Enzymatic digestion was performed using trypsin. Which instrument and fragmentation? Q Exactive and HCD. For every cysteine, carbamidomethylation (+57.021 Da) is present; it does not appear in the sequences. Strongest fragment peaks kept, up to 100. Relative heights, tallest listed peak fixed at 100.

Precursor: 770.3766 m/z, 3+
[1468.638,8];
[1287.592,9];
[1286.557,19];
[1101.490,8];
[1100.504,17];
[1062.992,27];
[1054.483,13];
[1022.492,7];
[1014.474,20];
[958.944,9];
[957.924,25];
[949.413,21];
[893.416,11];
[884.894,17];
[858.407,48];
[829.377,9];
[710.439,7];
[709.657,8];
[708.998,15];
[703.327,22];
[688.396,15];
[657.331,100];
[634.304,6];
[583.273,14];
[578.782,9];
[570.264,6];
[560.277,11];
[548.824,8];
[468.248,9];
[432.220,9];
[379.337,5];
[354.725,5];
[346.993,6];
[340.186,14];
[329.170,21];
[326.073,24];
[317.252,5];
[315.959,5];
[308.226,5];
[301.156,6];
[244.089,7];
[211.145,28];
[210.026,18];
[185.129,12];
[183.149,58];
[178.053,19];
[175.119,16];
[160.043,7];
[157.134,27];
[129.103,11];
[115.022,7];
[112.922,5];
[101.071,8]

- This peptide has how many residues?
  20 residues long.

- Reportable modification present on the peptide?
  No reportable modification.

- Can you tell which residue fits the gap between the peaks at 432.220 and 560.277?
  The spacing comes out at 128.057. That corresponds to glutamine (Q), residue mass 128.059.

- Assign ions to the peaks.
  immonium Q 101.071
a2 157.134
y1 175.119
internal-PL-CO 183.149
b2 185.129
internal-PL 211.145
y5^2 329.170
internal-PLE 340.186
y3 432.220
internal-PLEQ 468.248
y4 560.277
internal-PLEQD 583.273
y5 657.331
y18^3 708.998
y14^2 829.377
y7 858.407
y15-NH3^2 884.894
y15^2 893.416
y16-NH3^2 949.413
y16^2 957.924
y17^2 1014.474
y18-NH3^2 1054.483
y18^2 1062.992
y9 1100.504
y11 1286.557

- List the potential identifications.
  IAPLEQDKQGENQSNPQQER
ID confidence: 99%